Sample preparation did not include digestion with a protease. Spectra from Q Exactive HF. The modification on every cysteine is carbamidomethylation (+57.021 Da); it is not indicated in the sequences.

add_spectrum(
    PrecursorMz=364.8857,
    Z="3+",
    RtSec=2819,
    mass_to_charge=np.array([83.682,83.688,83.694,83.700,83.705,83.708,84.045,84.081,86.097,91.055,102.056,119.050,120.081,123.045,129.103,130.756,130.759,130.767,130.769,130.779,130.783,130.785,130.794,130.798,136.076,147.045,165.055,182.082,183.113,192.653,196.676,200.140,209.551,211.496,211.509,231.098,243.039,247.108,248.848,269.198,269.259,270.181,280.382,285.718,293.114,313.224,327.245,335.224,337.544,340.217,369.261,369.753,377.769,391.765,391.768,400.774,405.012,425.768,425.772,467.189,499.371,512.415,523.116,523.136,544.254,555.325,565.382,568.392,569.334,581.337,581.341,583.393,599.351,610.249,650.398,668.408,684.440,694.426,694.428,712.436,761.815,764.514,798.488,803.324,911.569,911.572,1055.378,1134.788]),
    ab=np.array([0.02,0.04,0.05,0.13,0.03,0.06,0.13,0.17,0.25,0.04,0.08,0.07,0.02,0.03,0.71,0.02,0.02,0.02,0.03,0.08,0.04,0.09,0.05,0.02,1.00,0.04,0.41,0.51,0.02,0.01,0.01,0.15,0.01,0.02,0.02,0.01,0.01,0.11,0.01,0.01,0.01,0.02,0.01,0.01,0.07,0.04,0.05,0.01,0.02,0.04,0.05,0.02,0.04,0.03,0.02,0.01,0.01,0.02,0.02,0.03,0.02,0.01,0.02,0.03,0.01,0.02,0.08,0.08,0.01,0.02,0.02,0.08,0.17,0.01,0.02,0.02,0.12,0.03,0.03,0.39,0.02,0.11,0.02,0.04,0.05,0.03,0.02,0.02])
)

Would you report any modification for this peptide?
Modifications to report: none.

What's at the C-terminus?
The residue is tyrosine (Y).

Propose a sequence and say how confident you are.
AKIVRLTEY
Assignment confidence: confident, 99%

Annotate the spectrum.
182.08 -> y1+, 200.14 -> b2+, 313.22 -> b3+, 568.39 -> b5+, 391.77 -> b7++, 911.57 -> b8+, 293.11 -> y2-H2O+, 183.11 -> b2-NH3+, 764.51 -> b7-H2O+, 369.26 -> internal IVR, 84.05 -> E-H2O immonium, 84.08 -> K-NH3 immonium, 86.10 -> L/I immonium, 102.06 -> E immonium, 136.08 -> Y immonium

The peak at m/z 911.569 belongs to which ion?
The ion at m/z 911.569 is b8+, corresponding to the first 8 residues (AKIVRLTE), charge 1+.

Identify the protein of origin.
Midasin (MDN1, Q9NU22), residues 1673 to 1681.